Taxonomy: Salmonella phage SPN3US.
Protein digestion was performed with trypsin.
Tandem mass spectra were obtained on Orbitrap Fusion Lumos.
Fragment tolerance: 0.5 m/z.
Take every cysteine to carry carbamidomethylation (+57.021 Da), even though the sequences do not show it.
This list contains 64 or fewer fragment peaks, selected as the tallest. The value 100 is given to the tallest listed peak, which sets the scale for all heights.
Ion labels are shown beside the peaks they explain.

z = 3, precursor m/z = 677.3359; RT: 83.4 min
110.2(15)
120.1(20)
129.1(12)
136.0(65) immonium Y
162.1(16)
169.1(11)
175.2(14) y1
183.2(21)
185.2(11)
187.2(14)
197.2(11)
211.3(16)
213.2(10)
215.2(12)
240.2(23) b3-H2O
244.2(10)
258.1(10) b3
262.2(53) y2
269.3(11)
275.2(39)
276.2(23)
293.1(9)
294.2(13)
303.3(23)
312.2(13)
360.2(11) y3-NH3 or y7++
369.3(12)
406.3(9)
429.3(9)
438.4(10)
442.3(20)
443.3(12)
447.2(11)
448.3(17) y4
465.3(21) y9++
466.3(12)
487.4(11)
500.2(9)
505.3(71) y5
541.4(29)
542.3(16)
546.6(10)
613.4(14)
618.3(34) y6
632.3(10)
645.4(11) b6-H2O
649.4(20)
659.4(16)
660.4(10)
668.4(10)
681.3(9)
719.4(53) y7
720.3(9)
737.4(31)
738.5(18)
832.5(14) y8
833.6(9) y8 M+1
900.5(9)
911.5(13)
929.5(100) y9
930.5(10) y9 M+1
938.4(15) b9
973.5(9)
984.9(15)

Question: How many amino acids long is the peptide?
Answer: The peptide has 19 residues.

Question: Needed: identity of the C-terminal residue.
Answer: R, arginine.

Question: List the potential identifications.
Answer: GSIYELGM(+15.99)AYPLTLGADSR - high

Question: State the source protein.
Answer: YomR (SPN3US_0168, G5DER1), residues 960 to 978.